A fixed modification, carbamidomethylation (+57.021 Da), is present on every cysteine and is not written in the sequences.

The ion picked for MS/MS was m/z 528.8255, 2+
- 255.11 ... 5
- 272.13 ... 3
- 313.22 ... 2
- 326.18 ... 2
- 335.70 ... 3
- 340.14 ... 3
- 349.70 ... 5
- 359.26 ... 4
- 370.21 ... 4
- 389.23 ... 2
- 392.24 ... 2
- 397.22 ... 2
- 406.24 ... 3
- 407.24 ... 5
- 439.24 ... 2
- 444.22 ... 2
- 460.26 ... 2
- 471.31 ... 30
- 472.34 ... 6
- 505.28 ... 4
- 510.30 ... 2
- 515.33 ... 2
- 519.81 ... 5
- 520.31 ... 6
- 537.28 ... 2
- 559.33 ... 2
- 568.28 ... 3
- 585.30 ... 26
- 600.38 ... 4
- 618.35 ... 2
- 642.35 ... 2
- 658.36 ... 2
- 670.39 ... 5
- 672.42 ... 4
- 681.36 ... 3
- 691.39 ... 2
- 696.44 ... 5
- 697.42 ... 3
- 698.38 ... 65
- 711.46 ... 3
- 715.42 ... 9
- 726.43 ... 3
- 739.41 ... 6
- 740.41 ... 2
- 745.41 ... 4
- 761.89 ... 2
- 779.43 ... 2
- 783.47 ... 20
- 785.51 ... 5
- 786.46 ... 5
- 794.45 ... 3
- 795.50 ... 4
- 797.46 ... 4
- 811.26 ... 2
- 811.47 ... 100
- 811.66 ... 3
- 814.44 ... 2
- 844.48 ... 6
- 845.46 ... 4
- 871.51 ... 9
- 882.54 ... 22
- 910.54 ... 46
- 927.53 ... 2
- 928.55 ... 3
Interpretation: DRIAELLVK
Conf.: 99%
Mods: none; Formula: C47H85N13O14; Theoretical neutral mass: 1055.6339 Da; Precursor mass error: +2.4 ppm; Bond coverage: 7 of 8; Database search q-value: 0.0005; Precursor neutral mass: 1055.636 Da; Residues whose order the peaks leave open: A4-E5
Fragment matches: 255.11 = b(2)-NH3+, 272.13 = b(2)+, 349.70 = b(6)++, 359.26 = y(3)+, 406.24 = b(7)++, 439.24 = b(4)-NH3+, 471.31 = y(8)++, 472.34 = y(4)+, 520.31 = precursor-NH3++, 585.30 = b(5)+, 670.39 = a(6)+, 672.42 = y(6)+, 681.36 = b(6)-NH3+, 698.38 = b(6)+, 783.47 = a(7)+, 785.51 = y(7)+, 794.45 = b(7)-NH3+, 811.47 = b(7)+, 882.54 = a(8)+, 910.54 = b(8)+

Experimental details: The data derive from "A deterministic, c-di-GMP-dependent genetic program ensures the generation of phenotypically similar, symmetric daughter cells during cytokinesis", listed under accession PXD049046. The sample under study is from Myxococcus xanthus. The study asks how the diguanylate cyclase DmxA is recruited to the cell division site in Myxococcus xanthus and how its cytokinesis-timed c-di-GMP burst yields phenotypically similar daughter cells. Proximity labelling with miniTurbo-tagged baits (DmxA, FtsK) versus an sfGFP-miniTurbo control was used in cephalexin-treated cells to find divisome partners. Recorded for this sample: material: cells; treatment: biotin 100 µM and cephalexin 35 µg/ml; time: 4 h; medium: 1% CTT liquid medium; extract: streptavidin enrichment of biotinylated proteins, on-bead tryptic digest. Digestion enzyme: trypsin. Fragmentation: HCD; instrument: Orbitrap Exploris 480.